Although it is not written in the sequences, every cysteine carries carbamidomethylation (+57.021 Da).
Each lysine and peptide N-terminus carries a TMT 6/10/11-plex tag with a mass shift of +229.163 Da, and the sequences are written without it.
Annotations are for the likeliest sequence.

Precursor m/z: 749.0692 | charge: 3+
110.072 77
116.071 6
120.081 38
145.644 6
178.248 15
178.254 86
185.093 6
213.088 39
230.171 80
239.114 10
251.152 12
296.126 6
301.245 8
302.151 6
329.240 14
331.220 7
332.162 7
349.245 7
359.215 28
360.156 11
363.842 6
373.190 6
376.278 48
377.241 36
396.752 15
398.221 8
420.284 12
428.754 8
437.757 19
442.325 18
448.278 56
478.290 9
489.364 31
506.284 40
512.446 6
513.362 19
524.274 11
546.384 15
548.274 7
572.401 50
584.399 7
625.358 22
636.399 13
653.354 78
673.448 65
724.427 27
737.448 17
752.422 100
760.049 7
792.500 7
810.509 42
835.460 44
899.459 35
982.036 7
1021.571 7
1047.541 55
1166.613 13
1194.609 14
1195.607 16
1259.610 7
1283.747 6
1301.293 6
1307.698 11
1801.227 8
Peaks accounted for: 752.422: b4 | 230.171: whole tag | 653.354: b3 | 110.072: imm(H) | 673.448: y4-CH4SO | 1047.541: b7-CH4SO | 572.401: y3-CH4SO | 376.278: y1 | 835.460: b5-CH4SO | 810.509: y5-CH4SO | 506.284: b2 | 120.081: imm(F) | 899.459: b5 | 489.364: y2 | 359.215: b1 | 724.427: a4 | 625.358: a3 | 437.757: y5^2 | 737.448: y4 | 1195.607: b8-CH4SO isotope | 1194.609: b8-CH4SO | 636.399: y3 | 1307.698: b9-CH4SO | 360.156: internal PDF | 478.290: a2 | 398.221: internal FIH | 428.754: y5-H2O^2 | 331.220: a1
Match: EFFVM(ox)PDFIHTM(ox)IK [almost certain, 99%]
Precursor error: +5.7 ppm | Share of listed intensity explained: 66% | Backbone bonds with an ion: 10 of 13 | Protein's organism: Desulfitobacterium hafniense | Measured neutral mass: 2244.186 Da | Residues the ladder does not order: P6-I9

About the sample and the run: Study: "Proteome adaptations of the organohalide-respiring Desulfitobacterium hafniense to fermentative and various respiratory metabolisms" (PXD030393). The sample is from Desulfitobacterium hafniense DCB-2. Sample conditions: strain: DCB-2; material: cells; extract: OFF-Gel peptide fraction; fraction: 05. The proteins underwent trypsin digestion. Measured on Orbitrap Fusion Lumos (HCD).